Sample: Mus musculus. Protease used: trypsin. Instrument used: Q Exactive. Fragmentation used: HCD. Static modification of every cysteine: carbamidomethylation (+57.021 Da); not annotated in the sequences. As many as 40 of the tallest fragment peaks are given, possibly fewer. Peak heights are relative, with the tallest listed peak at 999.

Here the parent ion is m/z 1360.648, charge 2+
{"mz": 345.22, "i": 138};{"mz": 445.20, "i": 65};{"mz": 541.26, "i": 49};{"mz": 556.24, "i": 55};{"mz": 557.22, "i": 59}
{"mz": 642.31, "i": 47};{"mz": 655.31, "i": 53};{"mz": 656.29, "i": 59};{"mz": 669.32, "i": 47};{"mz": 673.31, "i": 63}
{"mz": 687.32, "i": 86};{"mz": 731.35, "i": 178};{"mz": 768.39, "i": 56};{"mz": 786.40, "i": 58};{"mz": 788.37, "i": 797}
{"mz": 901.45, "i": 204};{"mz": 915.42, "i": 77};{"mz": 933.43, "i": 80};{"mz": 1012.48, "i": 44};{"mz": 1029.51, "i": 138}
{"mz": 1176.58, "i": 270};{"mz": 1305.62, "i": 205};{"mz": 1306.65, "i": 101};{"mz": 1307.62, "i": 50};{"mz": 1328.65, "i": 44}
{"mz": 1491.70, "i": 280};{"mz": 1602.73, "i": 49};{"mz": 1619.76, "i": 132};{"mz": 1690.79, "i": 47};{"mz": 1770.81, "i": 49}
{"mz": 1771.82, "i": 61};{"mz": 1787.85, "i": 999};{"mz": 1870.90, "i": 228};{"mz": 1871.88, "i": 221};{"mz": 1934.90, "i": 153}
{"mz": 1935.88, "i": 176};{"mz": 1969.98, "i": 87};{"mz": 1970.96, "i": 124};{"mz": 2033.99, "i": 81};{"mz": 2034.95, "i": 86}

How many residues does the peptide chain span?
24 residues long.

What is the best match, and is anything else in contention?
{"ITGTNAEVM[+15.9949]PAQWEFQIGPCEGIR": 0.99}

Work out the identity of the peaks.
  345.22 y3
  731.35 y6
  788.37 y7
  901.45 y8
  1029.51 y9
  1176.58 y10
  1305.62 y11
  1491.70 y12
  1619.76 y13
  1690.79 y14
  1787.85 y15
  1934.90 y16
  687.32 b7
  786.40 b8
  933.43 b9
  1602.73 y13-NH3
  1770.81 y15-NH3
  1870.90 y16-CH4SO
  541.26 b6-NH3
  669.32 b7-H2O
  768.39 b8-H2O
  915.42 b9-H2O
  1012.48 b10-H2O
  1771.82 y15-NH3 M+1

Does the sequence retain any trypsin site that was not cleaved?
None.

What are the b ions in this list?
b7, b8 and b9.

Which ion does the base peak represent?
m/z 1787.85 is assigned as y15, that is, the last 15 residues (PAQWEFQIGPCEGIR), charge 1+.